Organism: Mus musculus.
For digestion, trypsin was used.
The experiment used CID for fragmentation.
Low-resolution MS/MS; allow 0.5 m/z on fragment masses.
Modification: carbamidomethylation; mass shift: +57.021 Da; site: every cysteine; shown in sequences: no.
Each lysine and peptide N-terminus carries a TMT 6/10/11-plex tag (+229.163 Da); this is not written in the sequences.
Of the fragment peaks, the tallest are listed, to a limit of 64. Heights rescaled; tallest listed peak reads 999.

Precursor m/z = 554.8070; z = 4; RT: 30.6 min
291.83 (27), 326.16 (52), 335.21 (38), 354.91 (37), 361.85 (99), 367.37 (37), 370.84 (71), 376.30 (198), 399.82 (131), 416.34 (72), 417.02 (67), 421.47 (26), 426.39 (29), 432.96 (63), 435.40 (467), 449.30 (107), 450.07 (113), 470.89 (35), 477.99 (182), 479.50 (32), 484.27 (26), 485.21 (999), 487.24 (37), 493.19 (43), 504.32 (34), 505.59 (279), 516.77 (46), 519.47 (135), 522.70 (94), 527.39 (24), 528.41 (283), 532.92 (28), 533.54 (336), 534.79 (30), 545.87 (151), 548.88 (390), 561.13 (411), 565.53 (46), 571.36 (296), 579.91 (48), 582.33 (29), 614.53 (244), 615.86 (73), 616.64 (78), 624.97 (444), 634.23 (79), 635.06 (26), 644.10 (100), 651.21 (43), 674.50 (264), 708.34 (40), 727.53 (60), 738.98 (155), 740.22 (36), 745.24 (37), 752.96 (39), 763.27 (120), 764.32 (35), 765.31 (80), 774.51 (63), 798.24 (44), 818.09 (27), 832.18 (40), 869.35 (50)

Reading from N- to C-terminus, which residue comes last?
The residue is lysine (K).

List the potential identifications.
HSGASAEVQKEEEK - almost certain, 99%

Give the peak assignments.
376.30 = y1; 435.40 = b7 2+; 450.07 = y7 3+; 485.21 = b8 2+ or b10 3+; 528.41 = b11 3+; 545.87 = y10 3+; 548.88 = b9 2+; 561.13 = y5 2+; 571.36 = b12 3+; 582.33 = b4; 614.53 = b13 3+; 624.97 = y6 2+; 634.23 = y3; 635.06 = y3 isotope; 674.50 = y7 2+; 738.98 = y8 2+; 763.27 = y4; 764.32 = y4 isotope; 774.51 = y9 2+; 818.09 = y10 2+; 869.35 = b7

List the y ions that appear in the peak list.
y1, y3, y4, y5, y6, y7, y8, y9 and y10.